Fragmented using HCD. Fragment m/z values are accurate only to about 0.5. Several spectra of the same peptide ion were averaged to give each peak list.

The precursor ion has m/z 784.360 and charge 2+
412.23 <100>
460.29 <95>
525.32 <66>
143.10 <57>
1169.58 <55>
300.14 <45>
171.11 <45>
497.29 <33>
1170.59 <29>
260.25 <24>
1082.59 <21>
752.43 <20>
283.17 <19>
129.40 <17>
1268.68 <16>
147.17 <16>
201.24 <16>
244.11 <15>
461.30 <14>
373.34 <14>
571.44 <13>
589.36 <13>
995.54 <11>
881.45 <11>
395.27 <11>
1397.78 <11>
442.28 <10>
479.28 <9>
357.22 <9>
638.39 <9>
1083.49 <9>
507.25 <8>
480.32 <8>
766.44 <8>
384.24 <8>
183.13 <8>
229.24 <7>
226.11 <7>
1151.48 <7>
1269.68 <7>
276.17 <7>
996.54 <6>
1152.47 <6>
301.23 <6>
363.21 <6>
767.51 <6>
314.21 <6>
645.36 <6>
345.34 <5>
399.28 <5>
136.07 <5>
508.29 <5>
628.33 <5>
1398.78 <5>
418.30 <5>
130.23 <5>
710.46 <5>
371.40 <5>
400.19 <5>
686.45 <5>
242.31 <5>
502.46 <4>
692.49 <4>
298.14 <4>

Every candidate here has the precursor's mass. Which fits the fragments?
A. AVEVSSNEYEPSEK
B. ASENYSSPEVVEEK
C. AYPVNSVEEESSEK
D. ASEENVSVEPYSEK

Answer: A

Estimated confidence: very strong, 99%
Fragment annotation:
ion	m/z
y(1)	147.17
y(2)	276.17
y(3)	363.21
y(4)	460.29
y(5)	589.36
y(6)	752.43
y(7)	881.45
y(8)	995.54
y(9)	1082.59
y(10)	1169.58
y(11)	1268.68
y(12)	1397.78
b(2)	171.11
b(3)	300.14
b(4)	399.28
y(3)-H2O	345.34
y(4)-H2O	442.28
y(5)-H2O	571.44
y(10)-H2O	1151.48
b(3)-NH3	283.17
a(2)	143.10
a(4)	371.40
immonium Y	136.07
y(4) iso1	461.30
y(8) iso1	996.54
y(9) iso1	1083.49
y(10) iso1	1170.59
y(11) iso1	1269.68
y(12) iso1	1398.78